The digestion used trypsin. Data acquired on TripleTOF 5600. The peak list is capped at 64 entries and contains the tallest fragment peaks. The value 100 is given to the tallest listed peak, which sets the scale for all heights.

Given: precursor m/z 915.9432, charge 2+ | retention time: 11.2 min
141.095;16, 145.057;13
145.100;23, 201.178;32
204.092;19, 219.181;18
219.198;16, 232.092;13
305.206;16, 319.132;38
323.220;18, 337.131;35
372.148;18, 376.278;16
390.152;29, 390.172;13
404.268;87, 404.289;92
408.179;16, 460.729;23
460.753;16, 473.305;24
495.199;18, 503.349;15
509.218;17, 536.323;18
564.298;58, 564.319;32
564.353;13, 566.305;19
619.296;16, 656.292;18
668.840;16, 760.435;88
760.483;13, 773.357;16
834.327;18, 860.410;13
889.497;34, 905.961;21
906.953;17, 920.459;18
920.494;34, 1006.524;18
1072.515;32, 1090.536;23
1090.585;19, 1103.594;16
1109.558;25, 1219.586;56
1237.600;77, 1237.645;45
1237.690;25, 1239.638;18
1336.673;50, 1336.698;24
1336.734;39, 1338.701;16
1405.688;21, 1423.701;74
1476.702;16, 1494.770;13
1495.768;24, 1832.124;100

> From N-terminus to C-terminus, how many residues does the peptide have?
15 residues long.

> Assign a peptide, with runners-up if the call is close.
[iTRAQ8plex]-VC[Carbamidomethyl]PVC[Carbamidomethyl]STEVSASGSS, probability 99%

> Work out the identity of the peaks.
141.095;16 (n/a), 145.057;13 (n/a)
145.100;23 (n/a), 201.178;32 (n/a)
204.092;19 (n/a), 219.181;18 (n/a)
219.198;16 (n/a), 232.092;13 (y3-H2O+)
305.206;16 (n/a), 319.132;38 (y4-H2O+)
323.220;18 (n/a), 337.131;35 (y4+)
372.148;18 (n/a), 376.278;16 (n/a)
390.152;29 (n/a), 390.172;13 (y5-H2O+)
404.268;87 (n/a), 404.289;92 (b1+)
408.179;16 (y5+), 460.729;23 (n/a)
460.753;16 (n/a), 473.305;24 (n/a)
495.199;18 (y6+), 503.349;15 (n/a)
509.218;17 (n/a), 536.323;18 (a2+)
564.298;58 (n/a), 564.319;32 (b2+)
564.353;13 (n/a), 566.305;19 (n/a)
619.296;16 (n/a), 656.292;18 (n/a)
668.840;16 (n/a), 760.435;88 (b4+)
760.483;13 (n/a), 773.357;16 (n/a)
834.327;18 (n/a), 860.410;13 (n/a)
889.497;34 (n/a), 905.961;21 (n/a)
906.953;17 (n/a), 920.459;18 (b5+)
920.494;34 (n/a), 1006.524;18 (n/a)
1072.515;32 (n/a), 1090.536;23 (b7-H2O+)
1090.585;19 (n/a), 1103.594;16 (n/a)
1109.558;25 (n/a), 1219.586;56 (b8-H2O+)
1237.600;77 (b8+), 1237.645;45 (n/a)
1237.690;25 (n/a), 1239.638;18 (n/a)
1336.673;50 (b9+), 1336.698;24 (n/a)
1336.734;39 (n/a), 1338.701;16 (n/a)
1405.688;21 (b10-H2O+), 1423.701;74 (b10+)
1476.702;16 (b11-H2O+), 1494.770;13 (n/a)
1495.768;24 (n/a), 1832.124;100 (n/a)

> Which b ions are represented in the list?
b1, b2, b4, b5, b8, b9 and b10.